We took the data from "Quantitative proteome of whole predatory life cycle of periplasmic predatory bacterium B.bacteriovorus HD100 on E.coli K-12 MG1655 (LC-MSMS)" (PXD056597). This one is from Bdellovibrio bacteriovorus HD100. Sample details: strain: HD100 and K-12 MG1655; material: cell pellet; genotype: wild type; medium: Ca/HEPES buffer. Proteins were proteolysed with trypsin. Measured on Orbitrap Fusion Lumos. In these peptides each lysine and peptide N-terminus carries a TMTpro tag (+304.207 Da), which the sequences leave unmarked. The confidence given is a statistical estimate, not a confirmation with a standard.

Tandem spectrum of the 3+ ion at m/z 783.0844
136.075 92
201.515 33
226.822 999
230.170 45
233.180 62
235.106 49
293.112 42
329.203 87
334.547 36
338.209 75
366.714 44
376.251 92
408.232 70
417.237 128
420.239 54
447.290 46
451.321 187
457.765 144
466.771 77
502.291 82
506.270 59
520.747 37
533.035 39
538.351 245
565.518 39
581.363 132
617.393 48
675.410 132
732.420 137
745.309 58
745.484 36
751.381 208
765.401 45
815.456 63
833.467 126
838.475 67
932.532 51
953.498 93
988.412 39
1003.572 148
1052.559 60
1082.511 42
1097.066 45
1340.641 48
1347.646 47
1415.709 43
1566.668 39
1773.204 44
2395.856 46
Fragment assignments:
451.321 y(1) +K
538.351 y(2) +S
675.410 y(3) +H
338.209 y(3)++
838.475 y(4) +Y
953.498 y(5) +D
1052.559 y(6) +V
1415.709 y(9) +AYE
376.251 b(1) +A
447.290 b(2) +A
617.393 b(4) +GL
732.420 b(5) +D
833.467 b(6) +T
932.532 b(7) +V
1003.572 b(8) +A
329.203 y(3)-H2O++
815.456 b(6)-H2O
136.075 imm Y
Matches:
1. AAGLDTVAYEVDYHSK | 99%
Monoisotopic mass: 2346.2353 Da | Share of listed intensity explained: 38% | Cleavages seen: 13 of 15 | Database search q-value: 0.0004 | Organism: Bdellovibrio bacteriovorus | Residues whose order the peaks leave open: G3-L4, Y9-E10